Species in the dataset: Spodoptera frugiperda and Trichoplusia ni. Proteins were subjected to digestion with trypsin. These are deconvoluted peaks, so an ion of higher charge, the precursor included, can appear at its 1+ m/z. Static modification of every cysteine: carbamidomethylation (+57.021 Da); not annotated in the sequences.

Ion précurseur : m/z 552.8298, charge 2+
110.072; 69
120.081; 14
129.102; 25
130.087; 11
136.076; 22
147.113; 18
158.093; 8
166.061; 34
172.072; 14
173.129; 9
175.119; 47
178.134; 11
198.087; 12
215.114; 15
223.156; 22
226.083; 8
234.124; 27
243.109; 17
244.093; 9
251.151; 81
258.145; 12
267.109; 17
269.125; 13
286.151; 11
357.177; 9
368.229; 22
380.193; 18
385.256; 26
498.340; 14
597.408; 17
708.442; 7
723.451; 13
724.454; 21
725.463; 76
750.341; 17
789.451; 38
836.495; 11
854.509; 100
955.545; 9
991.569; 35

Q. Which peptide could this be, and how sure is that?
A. LHEQVIPLR (high)

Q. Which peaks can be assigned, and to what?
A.
175.12 → y(1)
385.26 → y(3)
498.34 → y(4)
597.41 → y(5)
725.46 → y(6)
854.51 → y(7)
991.57 → y(8)
251.15 → b(2)
380.19 → b(3)
158.09 → y(1)-17
368.23 → y(3)-17
708.44 → y(6)-17
836.50 → y(7)-18
223.16 → a(2)
267.11 → internal HE
357.18 → internal EQV
110.07 → H immonium